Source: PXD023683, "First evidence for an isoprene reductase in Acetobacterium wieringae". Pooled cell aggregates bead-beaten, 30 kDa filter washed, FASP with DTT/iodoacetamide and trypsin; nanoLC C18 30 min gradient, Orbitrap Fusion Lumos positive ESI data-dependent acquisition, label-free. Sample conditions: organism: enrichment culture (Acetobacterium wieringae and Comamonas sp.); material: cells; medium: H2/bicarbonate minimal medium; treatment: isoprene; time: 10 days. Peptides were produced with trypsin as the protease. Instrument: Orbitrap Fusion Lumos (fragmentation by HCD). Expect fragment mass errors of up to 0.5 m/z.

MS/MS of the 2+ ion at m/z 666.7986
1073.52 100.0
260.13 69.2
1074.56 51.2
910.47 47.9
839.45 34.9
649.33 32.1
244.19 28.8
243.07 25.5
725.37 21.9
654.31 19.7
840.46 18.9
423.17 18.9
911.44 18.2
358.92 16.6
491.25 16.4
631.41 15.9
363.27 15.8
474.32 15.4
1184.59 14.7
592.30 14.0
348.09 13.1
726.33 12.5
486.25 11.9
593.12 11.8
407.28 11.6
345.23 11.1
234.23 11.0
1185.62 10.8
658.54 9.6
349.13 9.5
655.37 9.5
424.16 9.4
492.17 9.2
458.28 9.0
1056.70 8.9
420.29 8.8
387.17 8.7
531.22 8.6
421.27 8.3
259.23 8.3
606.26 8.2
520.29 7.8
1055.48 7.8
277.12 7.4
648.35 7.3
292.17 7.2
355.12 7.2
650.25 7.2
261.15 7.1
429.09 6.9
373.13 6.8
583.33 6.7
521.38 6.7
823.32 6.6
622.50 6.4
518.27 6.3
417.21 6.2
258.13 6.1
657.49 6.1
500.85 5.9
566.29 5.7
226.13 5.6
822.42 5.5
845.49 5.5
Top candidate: MQYANAYQESK
How sure: 0.99
Lower-ranked matches: nothing close
Mods: none
Chemical formula: C57H85N15O20S
Calculated mass: 1331.5816 Da
Backbone bonds with an ion: 8 of 10
Precursor neutral mass: 1331.583 Da
Residues whose order the peaks leave open: M1-Q2, S10-K11
Interpreted peaks:
234.23,y2
243.07,b2-NH3
260.13,b2
345.23,y3-H2O
363.27,y3
420.29,y7^2+
423.17,b3
474.32,y4-NH3
491.25,y4
654.31,y5
655.37,y5 13C
725.37,y6
726.33,y6 13C
822.42,y7-NH3
839.45,y7
840.46,y7 13C
910.47,y8
911.44,y8 13C
1055.48,y9-H2O
1073.52,y9
1074.56,y9 13C
1184.59,y10-NH3
1185.62,y10-NH3 13C